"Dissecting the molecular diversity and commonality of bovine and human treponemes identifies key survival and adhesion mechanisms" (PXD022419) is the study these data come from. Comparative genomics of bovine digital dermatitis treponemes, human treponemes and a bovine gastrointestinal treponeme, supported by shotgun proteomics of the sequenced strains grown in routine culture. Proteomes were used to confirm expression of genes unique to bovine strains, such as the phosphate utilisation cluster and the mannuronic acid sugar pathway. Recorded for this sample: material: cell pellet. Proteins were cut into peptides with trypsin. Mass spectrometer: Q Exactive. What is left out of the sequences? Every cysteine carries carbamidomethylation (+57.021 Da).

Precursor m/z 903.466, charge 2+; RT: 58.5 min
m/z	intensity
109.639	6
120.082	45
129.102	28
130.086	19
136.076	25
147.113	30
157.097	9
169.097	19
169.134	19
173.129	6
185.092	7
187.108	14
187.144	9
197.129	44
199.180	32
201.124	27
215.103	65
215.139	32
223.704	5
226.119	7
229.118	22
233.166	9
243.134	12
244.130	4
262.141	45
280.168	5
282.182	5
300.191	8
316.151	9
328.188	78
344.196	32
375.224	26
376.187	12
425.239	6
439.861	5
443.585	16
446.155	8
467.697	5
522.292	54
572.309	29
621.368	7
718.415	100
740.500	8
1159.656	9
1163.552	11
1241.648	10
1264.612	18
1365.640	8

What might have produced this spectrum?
{"VDIITTDSNEPVFLDK": "99%"}

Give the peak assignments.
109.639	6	none
120.082	45	imm F
129.102	28	y1-H2O
130.086	19	y1-NH3
136.076	25	none
147.113	30	y1
157.097	9	none
169.097	19	none
169.134	19	internal PV-CO
173.129	6	none
185.092	7	none
187.108	14	a2
187.144	9	internal IT-CO
197.129	44	internal PV
199.180	32	none
201.124	27	internal DI-CO
215.103	65	b2
215.139	32	internal IT
223.704	5	none
226.119	7	none
229.118	22	internal DI
233.166	9	none
243.134	12	none
244.130	4	y2-H2O
262.141	45	y2
280.168	5	none
282.182	5	none
300.191	8	a3
316.151	9	none
328.188	78	b3
344.196	32	internal PVF
375.224	26	y3
376.187	12	internal FLD
425.239	6	none
439.861	5	none
443.585	16	none
446.155	8	internal DSNE
467.697	5	none
522.292	54	y4
572.309	29	internal PVFLD
621.368	7	y5
718.415	100	y6
740.500	8	none
1159.656	9	none
1163.552	11	y10
1241.648	10	none
1264.612	18	y11
1365.640	8	y12

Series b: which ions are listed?
b2 and b3.

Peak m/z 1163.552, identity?
That peak, m/z 1163.552, is y10: the last 10 residues (DSNEPVFLDK), charge 1+.

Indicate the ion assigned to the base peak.
m/z 718.415 is labelled y6, which refers to the last 6 residues (PVFLDK), charge 1+.

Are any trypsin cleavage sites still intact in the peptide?
Missed cleavages: none.